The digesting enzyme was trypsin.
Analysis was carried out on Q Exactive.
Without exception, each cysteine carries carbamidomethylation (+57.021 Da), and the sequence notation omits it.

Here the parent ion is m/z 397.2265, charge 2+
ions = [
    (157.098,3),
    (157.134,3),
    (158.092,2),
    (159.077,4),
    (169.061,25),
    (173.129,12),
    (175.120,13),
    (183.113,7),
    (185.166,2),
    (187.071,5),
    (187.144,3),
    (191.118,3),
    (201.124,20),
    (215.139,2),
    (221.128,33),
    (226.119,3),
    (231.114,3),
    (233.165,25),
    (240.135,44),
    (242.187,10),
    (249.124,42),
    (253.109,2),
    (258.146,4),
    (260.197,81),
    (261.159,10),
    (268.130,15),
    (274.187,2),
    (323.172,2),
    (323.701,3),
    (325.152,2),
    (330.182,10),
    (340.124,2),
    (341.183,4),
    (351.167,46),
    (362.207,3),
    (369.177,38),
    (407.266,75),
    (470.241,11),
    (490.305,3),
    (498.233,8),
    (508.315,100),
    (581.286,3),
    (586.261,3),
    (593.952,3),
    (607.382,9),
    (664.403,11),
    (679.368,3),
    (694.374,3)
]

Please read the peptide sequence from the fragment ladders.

Precursor m/z = 397.2265, charge = 2+, neutral mass = 792.438 Da.

Stepping through the y ions from the C-terminus, beginning from water plus a proton (19.018):
y2 260.197: +241.179 = a gap that may be K + L/I (this step gives no order)
y3 407.266: +147.069 = F
y4 508.315: +101.049 = T
y5 607.382: +99.067 = V
y6 664.403: +57.021 = G
Remaining mass between the last y ion and MH+: 129.04 = E

Putting the steps together: EGVTF[241.179]. This is not a full sequence.

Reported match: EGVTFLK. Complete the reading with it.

LK weighs 241.179, for the gap of 241.179.
Whole peptide: calculated 792.438 Da, measured 792.438.

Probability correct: 0.95
Interpreted peaks: 157.098 is internal GV, 159.077 is a_2, 169.061 is b_2-H2O, 173.129 is internal VT-CO, 183.113 is internal VT-H2O, 187.071 is b_2, 201.124 is internal VT, 221.128 is internal TF-CO, 231.114 is internal TF-H2O, 233.165 is internal FL-CO, 242.187 is y_2-H2O, 249.124 is internal TF, 258.146 is a_3, 260.197 is y_2, 261.159 is internal FL, 268.130 is b_3-H2O, 323.701 is y_6-H2O++, 362.207 is internal TFL, 369.177 is b_4-H2O, 407.266 is y_3, 490.305 is y_4-H2O, 508.315 is y_4, 607.382 is y_5, 664.403 is y_6